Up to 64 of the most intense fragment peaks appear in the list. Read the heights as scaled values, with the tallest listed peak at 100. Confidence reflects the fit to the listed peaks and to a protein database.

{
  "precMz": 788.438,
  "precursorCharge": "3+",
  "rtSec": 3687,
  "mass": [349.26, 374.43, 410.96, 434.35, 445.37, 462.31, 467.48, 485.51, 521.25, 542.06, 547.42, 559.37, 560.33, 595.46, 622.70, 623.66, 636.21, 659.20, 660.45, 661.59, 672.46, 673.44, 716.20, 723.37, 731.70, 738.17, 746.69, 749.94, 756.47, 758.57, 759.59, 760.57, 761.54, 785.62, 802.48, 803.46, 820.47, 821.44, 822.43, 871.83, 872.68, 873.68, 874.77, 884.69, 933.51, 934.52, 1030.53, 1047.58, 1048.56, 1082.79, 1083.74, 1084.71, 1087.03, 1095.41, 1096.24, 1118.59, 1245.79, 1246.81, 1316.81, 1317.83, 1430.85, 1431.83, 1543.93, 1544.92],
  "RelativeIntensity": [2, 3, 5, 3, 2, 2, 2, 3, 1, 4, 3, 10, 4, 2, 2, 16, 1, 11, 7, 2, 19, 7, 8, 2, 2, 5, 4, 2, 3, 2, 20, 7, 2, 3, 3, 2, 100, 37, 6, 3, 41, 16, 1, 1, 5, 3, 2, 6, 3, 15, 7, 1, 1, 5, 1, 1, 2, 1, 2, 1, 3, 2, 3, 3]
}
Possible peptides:
- [+304.2054]-ELLVLPIYANLPSDM[+15.9949]QAR, secure
Chemical formula: C99[13C]7H175N26[15N]O31S; Matched intensity: 80%; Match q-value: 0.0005; Precursor neutral mass: 2362.292 Da
Fragment ions: {"y7": 820.47, "b5": 872.68, "y7 13C": 821.44, "b4": 759.59, "b8²⁺": 623.66, "b5 13C": 873.68, "b7": 1082.79, "b9²⁺": 659.20, "y10²⁺": 559.37, "b10²⁺": 716.20, "b7 13C": 1083.74, "b3": 660.45, "b4 13C": 760.57, "y9": 1047.58, "y8": 933.51, "b17²⁺": 1095.41, "y7²⁺": 410.96, "y13²⁺": 746.69, "b11": 1543.93, "y7-H2O": 802.48, "b1": 434.35, "y8 13C": 934.52, "y3": 374.43, "b2": 547.42, "b10": 1430.85, "y9 13C": 1048.56, "b11 13C": 1544.92, "y8²⁺": 467.48, "y6": 723.37, "y7-H2O 13C": 803.46, "b10 13C": 1431.83, "b3 13C": 661.59, "y10": 1118.59}

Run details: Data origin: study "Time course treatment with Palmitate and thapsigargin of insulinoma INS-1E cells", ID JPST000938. Biological source: Rattus rattus. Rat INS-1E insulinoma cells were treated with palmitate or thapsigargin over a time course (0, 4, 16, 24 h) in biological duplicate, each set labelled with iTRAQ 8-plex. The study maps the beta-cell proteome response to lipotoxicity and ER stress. The sample: material: INS-1E insulinoma cells; strain: INS-1E. Proteins were subjected to digestion with trypsin. The mass spectrometer used was LTQ Orbitrap Velos, with CID as the fragmentation method. Expect fragment mass errors of up to 0.5 m/z.